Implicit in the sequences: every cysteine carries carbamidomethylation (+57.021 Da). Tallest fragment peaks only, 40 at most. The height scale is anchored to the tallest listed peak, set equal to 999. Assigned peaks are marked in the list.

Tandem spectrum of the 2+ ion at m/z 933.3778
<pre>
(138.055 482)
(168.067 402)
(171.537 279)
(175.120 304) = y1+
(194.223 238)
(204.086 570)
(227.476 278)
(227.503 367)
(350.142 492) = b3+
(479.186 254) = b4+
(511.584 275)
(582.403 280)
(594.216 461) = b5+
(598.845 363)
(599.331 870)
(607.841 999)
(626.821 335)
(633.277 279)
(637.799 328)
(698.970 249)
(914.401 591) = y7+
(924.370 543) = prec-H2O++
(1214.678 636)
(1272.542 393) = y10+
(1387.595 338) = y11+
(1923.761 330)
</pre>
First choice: [-17.0265]-QTHEDEQTHEDEQTR - 90%
Modified residues: cyclisation to pyroglutamate on the N-terminus
Calculated monoisotopic mass: 1864.7460 Da
Precursor mass error: -2.6 ppm
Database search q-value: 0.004
Measured neutral mass: 1864.741 Da

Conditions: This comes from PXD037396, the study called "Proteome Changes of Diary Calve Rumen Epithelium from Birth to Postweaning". The sample was prepared from Bos taurus. The study follows how the rumen epithelium of dairy calves changes in protein make-up from birth to after weaning. Male Holstein calves were sampled at day 0, 30, 60 and 90 of age, five per age. Their rumen epithelium was profiled by label-free shotgun proteomics. Protein cleavage by trypsin. Spectra from Q Exactive HF, fragmentation method HCD.